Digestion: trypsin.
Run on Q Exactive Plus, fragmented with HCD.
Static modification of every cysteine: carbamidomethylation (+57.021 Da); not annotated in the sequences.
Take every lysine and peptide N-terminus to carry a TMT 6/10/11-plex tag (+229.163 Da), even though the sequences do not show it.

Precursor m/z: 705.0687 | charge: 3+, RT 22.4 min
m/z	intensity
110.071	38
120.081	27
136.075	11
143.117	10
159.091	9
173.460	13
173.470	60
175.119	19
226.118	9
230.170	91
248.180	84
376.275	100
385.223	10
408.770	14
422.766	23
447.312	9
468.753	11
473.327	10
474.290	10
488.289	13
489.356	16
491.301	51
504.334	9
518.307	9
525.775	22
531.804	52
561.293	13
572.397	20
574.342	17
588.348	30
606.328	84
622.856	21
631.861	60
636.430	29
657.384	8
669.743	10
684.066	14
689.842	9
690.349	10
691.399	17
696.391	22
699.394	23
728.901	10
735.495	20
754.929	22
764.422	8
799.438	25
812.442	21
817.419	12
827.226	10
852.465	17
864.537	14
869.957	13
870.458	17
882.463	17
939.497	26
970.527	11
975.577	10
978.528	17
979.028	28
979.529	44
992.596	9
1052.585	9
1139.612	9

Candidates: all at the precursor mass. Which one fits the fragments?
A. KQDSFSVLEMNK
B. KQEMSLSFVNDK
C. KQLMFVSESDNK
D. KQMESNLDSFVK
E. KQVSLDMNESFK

Choice B (KQEMSLSFVNDK). Series b and y, matched ions: 2 for A, 8 for B, 3 for C, 4 for D and 1 for E.

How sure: 99%
Ions assigned:
120.081 → immonium F
230.170 → tag ion
376.275 → y1+
422.766 → b3++
488.289 → b4++
491.301 → y2+
531.804 → b5++
588.348 → b6++
622.856 → b7-H2O++
631.861 → b7++
696.391 → b8-H2O++
699.394 → p-NH3+++
754.929 → b9++